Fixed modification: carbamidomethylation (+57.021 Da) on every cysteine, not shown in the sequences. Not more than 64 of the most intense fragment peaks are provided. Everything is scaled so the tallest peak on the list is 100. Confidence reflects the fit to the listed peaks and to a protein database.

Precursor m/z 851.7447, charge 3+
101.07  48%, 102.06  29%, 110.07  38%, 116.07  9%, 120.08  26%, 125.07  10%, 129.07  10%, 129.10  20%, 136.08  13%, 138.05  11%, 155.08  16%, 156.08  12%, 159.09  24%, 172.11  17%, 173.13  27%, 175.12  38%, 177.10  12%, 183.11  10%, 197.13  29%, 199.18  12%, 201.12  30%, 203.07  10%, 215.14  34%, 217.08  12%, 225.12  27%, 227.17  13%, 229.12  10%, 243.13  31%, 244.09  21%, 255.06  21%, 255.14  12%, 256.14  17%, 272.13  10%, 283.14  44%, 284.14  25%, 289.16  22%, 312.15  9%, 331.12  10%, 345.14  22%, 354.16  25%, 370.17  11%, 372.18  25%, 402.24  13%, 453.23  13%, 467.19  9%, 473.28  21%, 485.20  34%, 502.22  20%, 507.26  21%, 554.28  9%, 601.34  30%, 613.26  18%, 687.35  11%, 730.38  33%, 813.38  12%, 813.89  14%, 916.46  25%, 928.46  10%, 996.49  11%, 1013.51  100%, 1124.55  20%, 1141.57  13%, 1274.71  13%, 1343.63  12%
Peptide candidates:
  ELEVTDQLPGQSDQPWEQALNR	99%
Mods: none | Calculated mass: 2552.2143 Da | Bond coverage: 13 of 21 | Order not fixed by the main ion series: E1-L2, V4-L8, P9-Q11, S12-D13
Ions assigned: 101.07: imm(Q), 102.06: a1+, 155.08: int. PG, 159.09: imm(W), 173.13: int. VT-CO, 175.12: y1+, 183.11: int. VT-H2O, 201.12: int. VT, 203.07: int. SD, 215.14: a2+, 217.08: int. TD, 225.12: b2-H2O+, 229.12: int. EV, 243.13: b2+, 244.09: int. DQ, 256.14: int. PW-CO, 272.13: y2-NH3+, 283.14: int. PGQ, 284.14: int. PW, 289.16: y2+, 331.12: int. QSD, 345.14: int. TDQ, 354.16: b3-H2O+, 370.17: int. PGQS, 372.18: b3+, 402.24: y3+, 453.23: b4-H2O+, 473.28: y4+, 485.20: int. PGQSD, 507.26: y8++, 554.28: b5-H2O+, 601.34: y5+, 613.26: int. PGQSDQ, 730.38: y6+, 813.38: y14++, 813.89: y14++ iso1, 916.46: y7+, 928.46: b8+, 996.49: y8-NH3+, 1013.51: y8+, 1124.55: y9-NH3+, 1141.57: y9+, 1343.63: y11+

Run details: Sample origin: Rattus norvegicus. Sample details: method: nanoLC-MS/MS, data-dependent acquisition, label-free. Enzyme used for proteolysis: trypsin.